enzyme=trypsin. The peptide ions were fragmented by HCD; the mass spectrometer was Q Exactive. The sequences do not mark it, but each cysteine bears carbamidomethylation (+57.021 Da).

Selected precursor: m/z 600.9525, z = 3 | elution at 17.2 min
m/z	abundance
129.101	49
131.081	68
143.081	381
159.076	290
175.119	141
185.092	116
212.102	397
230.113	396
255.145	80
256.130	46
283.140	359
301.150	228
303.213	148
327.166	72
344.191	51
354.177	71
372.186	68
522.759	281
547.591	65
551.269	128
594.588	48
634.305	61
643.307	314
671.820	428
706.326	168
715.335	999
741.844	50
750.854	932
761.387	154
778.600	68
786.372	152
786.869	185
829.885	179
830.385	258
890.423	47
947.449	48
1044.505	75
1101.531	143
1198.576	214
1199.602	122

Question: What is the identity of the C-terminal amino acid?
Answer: Arginine (R)

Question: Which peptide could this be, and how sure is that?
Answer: AASAASGSPGPGEGSAGGEKR (prob. 0.99)

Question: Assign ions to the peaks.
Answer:
  131.081 int(AS-CO)
  143.081 b2+
  159.076 int(AS)
  175.119 y1+
  185.092 int(SP)
  212.102 b3-H2O+
  230.113 b3+
  283.140 b4-H2O+
  301.150 b4+
  303.213 y2+
  344.191 a5+
  354.177 b5-H2O+
  372.186 b5+
  522.759 y11++
  551.269 y12++
  634.305 y14-H2O++
  643.307 y14++
  671.820 y15++
  706.326 y16-H2O++
  715.335 y16++
  741.844 y17-H2O++
  750.854 y17++
  761.387 y8+
  786.372 y18++
  786.869 y18++ isotope
  829.885 y19++
  830.385 y19++ isotope
  890.423 y9+
  947.449 y10+
  1044.505 y11+
  1101.531 y12+
  1198.576 y13+

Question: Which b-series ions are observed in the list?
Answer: b2, b3, b4 and b5.

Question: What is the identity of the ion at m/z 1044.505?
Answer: m/z 1044.505 represents y11+, namely the last 11 residues (PGEGSAGGEKR), charge 1+.

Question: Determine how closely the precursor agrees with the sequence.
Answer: With a calculated m/z of 600.9539, the error comes to -2.3 ppm.